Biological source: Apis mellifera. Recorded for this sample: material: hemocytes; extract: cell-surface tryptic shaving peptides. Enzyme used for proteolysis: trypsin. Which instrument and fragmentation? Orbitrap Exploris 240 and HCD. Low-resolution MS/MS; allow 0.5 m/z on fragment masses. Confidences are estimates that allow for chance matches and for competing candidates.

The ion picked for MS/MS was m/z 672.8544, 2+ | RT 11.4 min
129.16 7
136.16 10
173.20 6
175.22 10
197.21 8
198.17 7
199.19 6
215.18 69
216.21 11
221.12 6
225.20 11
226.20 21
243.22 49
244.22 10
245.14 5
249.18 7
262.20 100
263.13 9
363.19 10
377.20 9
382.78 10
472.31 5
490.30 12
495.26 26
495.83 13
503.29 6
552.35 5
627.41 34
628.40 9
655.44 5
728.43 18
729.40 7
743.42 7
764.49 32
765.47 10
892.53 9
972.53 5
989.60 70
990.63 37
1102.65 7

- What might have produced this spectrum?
  #1 EILPQHHLDSR (99%)

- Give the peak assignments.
  175.22: y(1) | 215.18: a(2) | 225.20: b(2)-18 | 226.20: b(2)-17 | 243.22: b(2) | 262.20: y(2) | 377.20: y(3) | 382.78: y(6)(2+) | 472.31: y(4)-18 | 490.30: y(4) | 495.26: y(8)(2+) | 627.41: y(5) | 628.40: y(5) 13C | 764.49: y(6) | 765.47: y(6) 13C | 892.53: y(7) | 972.53: y(8)-17 | 989.60: y(8) | 990.63: y(8) 13C | 1102.65: y(9)

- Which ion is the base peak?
  The ion y(2) gives the peak at m/z 262.20; it corresponds to the last 2 residues (SR), charge 1+.

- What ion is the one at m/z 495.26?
  m/z: 495.26 | Ion: y(8)(2+) | Description: the last 8 residues (PQHHLDSR), charge 2+

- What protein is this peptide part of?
  Hexamerin 110 (Hex110, A0A7M6UMR7), residues 160 to 170.

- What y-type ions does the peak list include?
  y1, y2, y3, y4, y5, y6, y7, y8 and y9.